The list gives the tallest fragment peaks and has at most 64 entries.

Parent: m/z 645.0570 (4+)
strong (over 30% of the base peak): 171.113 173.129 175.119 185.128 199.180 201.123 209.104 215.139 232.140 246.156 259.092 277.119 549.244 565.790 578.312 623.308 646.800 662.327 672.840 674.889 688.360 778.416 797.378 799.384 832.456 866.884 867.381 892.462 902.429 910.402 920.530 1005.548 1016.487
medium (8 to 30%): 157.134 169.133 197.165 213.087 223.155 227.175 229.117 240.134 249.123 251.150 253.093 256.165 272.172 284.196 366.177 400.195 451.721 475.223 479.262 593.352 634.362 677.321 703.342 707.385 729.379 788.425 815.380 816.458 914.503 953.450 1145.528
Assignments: y5 = 677.32 | y7 = 902.43 | y7++ = 451.72 | y8 = 1016.49 | y9 = 1145.53 | y10++ = 646.80 | y11++ = 703.34 | b8 = 815.38 | b8-H2O = 797.38 | a3 = 272.17
Likeliest peptide: GNKVEEGTVEEIFENPQHEYTK (90%)
Modified residues: none; Molecular formula: C112H169N29O41; Precursor mass error: -1.6 ppm; Cleavages seen: 7 of 21; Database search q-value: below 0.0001; From protein: Glutathione import ATP-binding protein GsiA (SPO2813, Q5LPN5); Location: 239-260; Organism: Ruegeria pomeroyi; Measured neutral mass: 2576.199 Da
Likely also present: LLDHIKPDVVHIMADGR (3+, m/z 643.68): y1 = 175.12 | b2 = 227.18 | y2 = 232.14 | b4 = 479.26 | y5 = 549.24 | y6 = 662.33 | y7 = 799.38

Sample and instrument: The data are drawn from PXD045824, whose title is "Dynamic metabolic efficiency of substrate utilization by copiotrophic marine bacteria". Species in the dataset: Alteromonas macleodii and Ruegeria pomeroyi DSS-3. Recorded for this sample: strain: DSS-3; material: cells; medium: glucose + acetate. Protein digestion was performed with trypsin. Recorded on Orbitrap Fusion.